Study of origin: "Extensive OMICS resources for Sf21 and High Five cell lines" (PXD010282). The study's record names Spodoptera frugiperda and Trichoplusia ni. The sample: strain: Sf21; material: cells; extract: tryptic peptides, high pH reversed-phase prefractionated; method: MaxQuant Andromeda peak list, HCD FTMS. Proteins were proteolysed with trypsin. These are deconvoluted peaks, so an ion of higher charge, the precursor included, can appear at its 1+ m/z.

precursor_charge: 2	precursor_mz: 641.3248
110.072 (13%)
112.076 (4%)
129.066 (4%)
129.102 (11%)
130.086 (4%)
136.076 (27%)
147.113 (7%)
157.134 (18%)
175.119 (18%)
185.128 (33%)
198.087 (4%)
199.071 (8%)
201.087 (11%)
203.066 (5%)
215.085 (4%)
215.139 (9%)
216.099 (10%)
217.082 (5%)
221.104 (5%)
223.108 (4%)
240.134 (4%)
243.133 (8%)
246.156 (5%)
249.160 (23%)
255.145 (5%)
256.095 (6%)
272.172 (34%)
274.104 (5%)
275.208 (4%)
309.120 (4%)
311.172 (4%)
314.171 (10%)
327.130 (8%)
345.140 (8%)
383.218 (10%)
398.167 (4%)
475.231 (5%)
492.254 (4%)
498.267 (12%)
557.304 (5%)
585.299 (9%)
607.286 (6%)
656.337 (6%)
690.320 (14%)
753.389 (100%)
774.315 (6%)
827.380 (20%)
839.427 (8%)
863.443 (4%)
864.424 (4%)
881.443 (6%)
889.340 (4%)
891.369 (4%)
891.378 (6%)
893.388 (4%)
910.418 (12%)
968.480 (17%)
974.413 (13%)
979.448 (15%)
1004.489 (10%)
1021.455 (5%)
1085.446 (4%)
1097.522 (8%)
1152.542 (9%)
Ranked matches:
- LAESQPASPEPR [secure]
PTMs: none
Theoretical neutral mass: 1280.6361 Da
Precursor mass error: -0.8 ppm
Explained intensity: 50%
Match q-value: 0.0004
Observed mass: 1280.635 Da
Residues whose order the peaks leave open: L1-A2, S4-Q5
Ions assigned: y7 753.389 | y2 272.172 | b2 185.128 | a2 157.134 | y1 175.119 | y9 968.480 | y4 498.267 | AE internal 201.087 | SQ internal 216.099 | b3 314.171 | y5 585.299 | ESQ-H2O internal 327.130 | ES-H2O internal 199.071 | ESQ internal 345.140 | y10 1097.522 | b9 881.443 | y6 656.337 | y2-NH3 255.145 | ES internal 217.082 | SQ-H2O internal 198.087 | y8-H2O 863.443